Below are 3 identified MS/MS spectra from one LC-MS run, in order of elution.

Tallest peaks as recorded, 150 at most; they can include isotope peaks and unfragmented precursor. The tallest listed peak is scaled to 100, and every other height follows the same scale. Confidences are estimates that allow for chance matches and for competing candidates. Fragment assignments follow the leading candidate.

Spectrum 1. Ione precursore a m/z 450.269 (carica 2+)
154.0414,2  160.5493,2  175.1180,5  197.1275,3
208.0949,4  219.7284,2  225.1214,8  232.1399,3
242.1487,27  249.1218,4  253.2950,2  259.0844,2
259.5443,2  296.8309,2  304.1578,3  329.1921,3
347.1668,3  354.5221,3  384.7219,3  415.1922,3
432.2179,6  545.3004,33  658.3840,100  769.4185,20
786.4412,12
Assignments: 175.1180 y1, 304.1578 y2, 432.2179 y3, 545.3004 y4, 658.3840 y5, 786.4412 y6, 242.1487 b2, 415.1922 y3-NH3, 769.4185 y6-NH3, 384.7219 y6-H2O++, 225.1214 b2-NH3
Assignment: LQILQER
How sure: firm, 98%
Calculated monoisotopic mass: 898.5236 Da

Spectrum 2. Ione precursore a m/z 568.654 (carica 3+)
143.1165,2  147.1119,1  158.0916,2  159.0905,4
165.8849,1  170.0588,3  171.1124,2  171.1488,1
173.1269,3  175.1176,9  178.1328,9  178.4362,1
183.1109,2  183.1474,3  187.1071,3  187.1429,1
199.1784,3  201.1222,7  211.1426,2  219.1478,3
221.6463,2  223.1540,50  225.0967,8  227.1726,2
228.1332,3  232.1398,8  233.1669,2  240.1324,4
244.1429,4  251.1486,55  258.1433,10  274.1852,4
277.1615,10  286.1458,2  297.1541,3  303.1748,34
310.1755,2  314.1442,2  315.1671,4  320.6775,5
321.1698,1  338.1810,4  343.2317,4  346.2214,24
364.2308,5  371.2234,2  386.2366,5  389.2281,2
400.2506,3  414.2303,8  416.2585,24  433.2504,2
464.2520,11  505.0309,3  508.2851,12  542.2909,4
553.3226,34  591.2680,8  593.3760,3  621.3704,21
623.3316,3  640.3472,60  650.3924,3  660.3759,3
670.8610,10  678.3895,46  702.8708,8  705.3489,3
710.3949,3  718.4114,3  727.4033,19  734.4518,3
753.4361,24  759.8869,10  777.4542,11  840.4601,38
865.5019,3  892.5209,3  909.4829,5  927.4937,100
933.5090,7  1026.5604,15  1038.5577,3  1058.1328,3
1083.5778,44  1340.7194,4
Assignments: 175.1176 y1, 232.1398 y2, 303.1748 y3, 416.2585 y4, 553.3226 y5, 277.1615 y5++, 640.3472 y6, 320.6775 y6++, 753.4361 y7, 840.4601 y8, 927.4937 y9, 464.2520 y9++, 1026.5604 y10, 1083.5778 y11, 542.2909 y11++, 1340.7194 y14, 670.8610 y14++, 727.4033 y15++, 251.1486 b2, 364.2308 b3, 508.2851 b5, 621.3704 b6, 678.3895 b7, 777.4542 b8, 389.2281 b8++, 158.0916 y1-NH3, 286.1458 y3-NH3, 909.4829 y9-H2O, 346.2214 b3-H2O, 433.2504 b4-H2O, 660.3759 b7-H2O, 933.5090 b10-H2O, 223.1540 a2, 593.3760 a6, 650.3924 a7, 143.1165 internal GL-CO, 171.1124 internal GL, 173.1269 internal LS-CO, 183.1109 internal LS-H2O, 187.1071 internal VS, 199.1784 internal LL-CO, 201.1222 internal LS, 225.0967 internal SH, 227.1726 internal LL, 228.1332 internal GLG, 240.1324 internal LSG-H2O, 258.1433 internal LSG, 338.1810 internal LSH, 371.2234 internal LLSG
Assignment: HLLSGLGVSSLSHIAGR
How sure: firm, 99%
Calculated monoisotopic mass: 1702.9479 Da; Peptide ends: one end was not made by the enzyme

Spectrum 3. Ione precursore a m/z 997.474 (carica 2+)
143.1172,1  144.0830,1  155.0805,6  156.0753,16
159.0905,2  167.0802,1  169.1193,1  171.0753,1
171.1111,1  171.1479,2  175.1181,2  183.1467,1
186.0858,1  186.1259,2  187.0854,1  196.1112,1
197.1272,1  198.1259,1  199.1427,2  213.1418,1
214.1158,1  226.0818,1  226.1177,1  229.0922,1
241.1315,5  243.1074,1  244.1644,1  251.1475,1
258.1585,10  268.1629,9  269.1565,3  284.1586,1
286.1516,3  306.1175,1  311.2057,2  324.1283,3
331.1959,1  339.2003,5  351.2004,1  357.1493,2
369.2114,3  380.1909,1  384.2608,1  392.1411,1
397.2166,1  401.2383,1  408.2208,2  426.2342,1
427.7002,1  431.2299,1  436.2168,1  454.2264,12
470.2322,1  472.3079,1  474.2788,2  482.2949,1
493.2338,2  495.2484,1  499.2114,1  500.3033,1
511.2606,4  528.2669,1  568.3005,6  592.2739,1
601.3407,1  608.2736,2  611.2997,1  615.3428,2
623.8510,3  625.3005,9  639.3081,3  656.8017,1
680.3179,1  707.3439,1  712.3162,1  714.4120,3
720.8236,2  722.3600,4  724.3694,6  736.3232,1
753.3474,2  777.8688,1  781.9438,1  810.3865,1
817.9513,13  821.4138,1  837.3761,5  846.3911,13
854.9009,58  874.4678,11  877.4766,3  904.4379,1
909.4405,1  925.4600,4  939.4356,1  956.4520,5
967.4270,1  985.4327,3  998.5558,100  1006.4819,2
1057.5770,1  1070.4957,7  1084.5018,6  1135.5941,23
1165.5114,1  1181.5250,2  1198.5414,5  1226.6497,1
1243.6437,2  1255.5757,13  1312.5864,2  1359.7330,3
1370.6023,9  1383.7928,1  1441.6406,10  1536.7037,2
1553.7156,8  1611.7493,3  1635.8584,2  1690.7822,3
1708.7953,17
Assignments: 156.0753 y1, 269.1565 y2, 397.2166 y3, 511.2606 y4, 625.3005 y5, 724.3694 y6, 956.4520 y8, 1070.4957 y9, 1255.5757 y11, 1370.6023 y12, 1441.6406 y13, 777.8688 y14++, 1611.7493 y15, 1708.7953 y16, 854.9009 y16++, 904.4379 y17++, 286.1516 b2, 251.1475 y2-H2O, 380.1909 y3-NH3, 608.2736 y5-NH3, 707.3439 y6-NH3, 939.4356 y8-NH3, 1181.5250 y10-NH3, 712.3162 y13-H2O++, 1536.7037 y14-H2O, 1690.7822 y16-H2O, 846.3911 y16-NH3++, 258.1585 a2, 143.1172 internal GL-CO, 155.0805 internal PG, 171.1111 internal GL, 186.0858 internal GQ, 197.1272 internal VP, 214.1158 internal VN, 229.0922 internal NN, 243.1074 internal QN, 268.1629 internal PGL, 339.2003 internal PGLA, 357.1493 internal NNQ, 454.2264 internal PGLAD, 470.2322 internal NNQL, 159.0905 Imm-W
Assignment: WVPGLADGQNTMVNNQLH
How sure: good, 90%
Calculated monoisotopic mass: 1992.9476 Da; Peptide ends: one end was not made by the enzyme

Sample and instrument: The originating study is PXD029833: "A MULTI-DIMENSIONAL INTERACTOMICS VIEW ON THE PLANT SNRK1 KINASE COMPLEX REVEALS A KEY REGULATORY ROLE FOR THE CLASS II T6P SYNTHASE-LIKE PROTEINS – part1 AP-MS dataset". Sample source (organism): Arabidopsis thaliana. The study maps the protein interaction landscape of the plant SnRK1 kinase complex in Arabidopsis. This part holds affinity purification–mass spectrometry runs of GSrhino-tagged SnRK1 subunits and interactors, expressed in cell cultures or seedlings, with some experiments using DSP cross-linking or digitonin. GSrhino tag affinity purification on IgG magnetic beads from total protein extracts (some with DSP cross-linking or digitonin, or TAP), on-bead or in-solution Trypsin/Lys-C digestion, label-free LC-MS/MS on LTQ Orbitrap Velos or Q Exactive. Proteolytic enzyme: trypsin.